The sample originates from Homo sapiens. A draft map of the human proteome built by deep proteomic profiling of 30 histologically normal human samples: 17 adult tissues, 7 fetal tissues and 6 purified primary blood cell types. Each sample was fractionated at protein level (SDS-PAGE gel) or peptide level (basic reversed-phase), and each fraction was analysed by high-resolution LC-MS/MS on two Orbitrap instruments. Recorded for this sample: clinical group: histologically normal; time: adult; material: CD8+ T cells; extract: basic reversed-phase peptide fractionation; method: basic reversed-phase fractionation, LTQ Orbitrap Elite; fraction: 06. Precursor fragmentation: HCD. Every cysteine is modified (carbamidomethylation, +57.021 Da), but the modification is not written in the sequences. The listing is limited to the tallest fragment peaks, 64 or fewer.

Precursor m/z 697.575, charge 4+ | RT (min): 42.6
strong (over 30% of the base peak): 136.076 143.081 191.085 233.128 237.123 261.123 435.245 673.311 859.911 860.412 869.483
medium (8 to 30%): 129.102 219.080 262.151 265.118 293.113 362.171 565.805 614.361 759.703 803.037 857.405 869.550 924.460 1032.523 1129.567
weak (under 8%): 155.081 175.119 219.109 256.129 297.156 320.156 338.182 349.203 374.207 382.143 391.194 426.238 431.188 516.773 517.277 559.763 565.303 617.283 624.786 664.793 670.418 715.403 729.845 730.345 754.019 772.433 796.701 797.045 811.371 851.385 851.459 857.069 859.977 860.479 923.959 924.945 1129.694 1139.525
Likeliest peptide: SMYETGSGQKPYLPMGEASRPEESR [very high, 99%]
Modified residues: none | Formula: C117H183N33O42S2 | Calculated monoisotopic mass: 2786.2640 Da | Intensity explained: 39% | From protein: ARF GTPase-activating protein GIT2 (GIT2, Q14161) | Precursor neutral mass: 2786.271 Da | Order not shown by the fragments: S1-M2, T5-Q9, P11-L13, M15-R20, P21-E22
Ions assigned: y15²⁺ M+1 at 860.412; y15²⁺ at 859.911; Y immonium at 136.076; a2 at 191.085; y12²⁺ at 673.311; y23³⁺ M+1 at 857.405; y2 at 262.151; b2 at 219.080; y21³⁺ at 759.703; y16²⁺ M+1 at 924.460; y11²⁺ at 624.786; y16²⁺ at 923.959; y23³⁺ at 857.069; y5 at 617.283; int(QKPY) at 517.277; y1 at 175.119; b3 at 382.143; y12-NH3²⁺ at 664.793; int(PYL) at 374.207; y3 at 391.194
Further peaks fit a co-eluting peptide: TYPYPGTPITQR (2+), giving b2 at 265.118; b3 at 362.171; y5 at 614.361; y7 at 772.433; y8 at 869.483